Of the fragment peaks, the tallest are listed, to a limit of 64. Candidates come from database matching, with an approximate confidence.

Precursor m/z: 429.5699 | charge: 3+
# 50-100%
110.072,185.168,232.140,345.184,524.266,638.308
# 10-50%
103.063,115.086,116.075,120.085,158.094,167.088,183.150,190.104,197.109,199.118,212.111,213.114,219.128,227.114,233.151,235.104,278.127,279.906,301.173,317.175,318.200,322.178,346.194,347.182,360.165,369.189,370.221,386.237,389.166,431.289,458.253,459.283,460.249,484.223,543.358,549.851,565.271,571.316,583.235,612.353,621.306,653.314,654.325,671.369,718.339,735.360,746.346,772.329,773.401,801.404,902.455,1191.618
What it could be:
1) IVEPLPNAMFR (confidence 0.90)
Modified residues: none | Protein match: Translation initiation factor IF-1 (infA, Q8NSV7) | Residues: 13-23 | Order taken from the database: I1-L5, M9-R11
What each peak is: {"158.094": "y1-NH3", "185.168": "a2", "227.114": "y3(2+)", "524.266": "y4", "638.308": "y5", "718.339": "y6-NH3", "735.360": "y6"}

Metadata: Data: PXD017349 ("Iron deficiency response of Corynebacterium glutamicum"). The sample comes from Corynebacterium glutamicum ATCC 13032. Sample conditions: strain: ATCC 13032; genotype: wild type; material: cells; medium: glucose minimal medium; time: late exponential phase; treatment: regular iron; dose: 36 µM iron. Protease used: trypsin. Spectra were acquired on TripleTOF 6600.